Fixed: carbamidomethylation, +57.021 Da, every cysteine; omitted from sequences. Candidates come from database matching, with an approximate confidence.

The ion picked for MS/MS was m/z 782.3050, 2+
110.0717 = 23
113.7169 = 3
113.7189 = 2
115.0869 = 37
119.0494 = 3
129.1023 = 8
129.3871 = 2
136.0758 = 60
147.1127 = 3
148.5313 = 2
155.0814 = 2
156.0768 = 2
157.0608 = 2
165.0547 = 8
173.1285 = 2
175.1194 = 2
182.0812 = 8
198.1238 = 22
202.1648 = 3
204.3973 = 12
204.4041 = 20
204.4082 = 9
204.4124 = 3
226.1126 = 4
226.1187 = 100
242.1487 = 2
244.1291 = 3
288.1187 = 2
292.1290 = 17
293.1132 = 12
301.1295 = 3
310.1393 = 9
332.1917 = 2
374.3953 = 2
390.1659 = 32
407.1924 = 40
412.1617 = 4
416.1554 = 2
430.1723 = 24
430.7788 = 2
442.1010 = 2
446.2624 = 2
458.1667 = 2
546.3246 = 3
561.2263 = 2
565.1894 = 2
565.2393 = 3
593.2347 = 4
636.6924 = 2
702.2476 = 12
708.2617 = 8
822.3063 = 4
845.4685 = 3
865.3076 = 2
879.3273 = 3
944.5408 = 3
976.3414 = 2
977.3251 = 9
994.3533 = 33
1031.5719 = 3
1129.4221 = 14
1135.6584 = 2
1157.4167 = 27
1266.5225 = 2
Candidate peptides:
1) YEHYDNGDYPQY - 99%
Chemical formula: C71H86N16O25; Error: +0.3 ppm; Share of listed intensity explained: 72%; Bond coverage: 10 of 11; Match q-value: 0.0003; Neutral mass: 1562.595 Da
Fragment assignments: 110.0717 [immonium H], 136.0758 [immonium Y], 182.0812 [y1], 198.1238 [internal PQ-CO], 226.1187 [internal PQ], 292.1290 [y2-H2O], 293.1132 [b2], 301.1295 [internal HY], 310.1393 [y2], 390.1659 [y3-NH3], 407.1924 [y3], 412.1617 [b3-H2O], 416.1554 [internal HYD], 430.1723 [b3], 565.2393 [a4], 593.2347 [b4], 708.2617 [b5], 822.3063 [b6], 879.3273 [b7], 976.3414 [b8-H2O], 977.3251 [b8-NH3], 994.3533 [b8], 1129.4221 [a9], 1157.4167 [b9]

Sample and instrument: The enzyme used for digestion was trypsin. MS/MS acquired on Q Exactive.